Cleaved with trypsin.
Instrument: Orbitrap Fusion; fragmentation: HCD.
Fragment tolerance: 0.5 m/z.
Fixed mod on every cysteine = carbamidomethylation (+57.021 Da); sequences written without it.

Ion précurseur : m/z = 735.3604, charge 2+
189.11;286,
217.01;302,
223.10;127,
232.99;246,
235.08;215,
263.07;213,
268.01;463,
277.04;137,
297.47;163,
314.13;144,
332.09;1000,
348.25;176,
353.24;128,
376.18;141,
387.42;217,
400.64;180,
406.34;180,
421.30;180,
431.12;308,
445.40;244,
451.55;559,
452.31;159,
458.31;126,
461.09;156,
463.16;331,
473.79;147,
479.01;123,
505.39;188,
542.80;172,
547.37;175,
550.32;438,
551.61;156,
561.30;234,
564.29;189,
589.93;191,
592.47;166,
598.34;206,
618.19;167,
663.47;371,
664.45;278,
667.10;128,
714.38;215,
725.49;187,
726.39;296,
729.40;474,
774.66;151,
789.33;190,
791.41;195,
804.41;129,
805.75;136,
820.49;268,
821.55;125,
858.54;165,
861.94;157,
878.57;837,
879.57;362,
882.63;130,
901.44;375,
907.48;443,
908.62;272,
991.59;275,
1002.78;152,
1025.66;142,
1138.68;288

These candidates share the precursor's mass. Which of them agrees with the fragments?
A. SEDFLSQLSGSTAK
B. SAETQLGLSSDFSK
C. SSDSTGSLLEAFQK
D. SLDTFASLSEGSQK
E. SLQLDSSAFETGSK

The answer is A, SEDFLSQLSGSTAK. Matched ions (b and y): 12 for A, 0 for B, 1 for C, 1 for D and 0 for E.

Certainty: near certain, 99%
Identified fragments: 332.09 = b3 | 878.57 = y9 | 550.32 = y6 | 663.47 = y7 | 879.57 = y9 M+1 | 463.16 = y5 | 217.01 = b2 | 726.39 = parent-H2O++ | 1138.68 = y11 | 189.11 = a2 | 991.59 = y10 | 791.41 = y8 | 789.33 = b7-H2O | 564.29 = a5 | 406.34 = y4 | 592.47 = b5 | 461.09 = b4-H2O | 314.13 = b3-H2O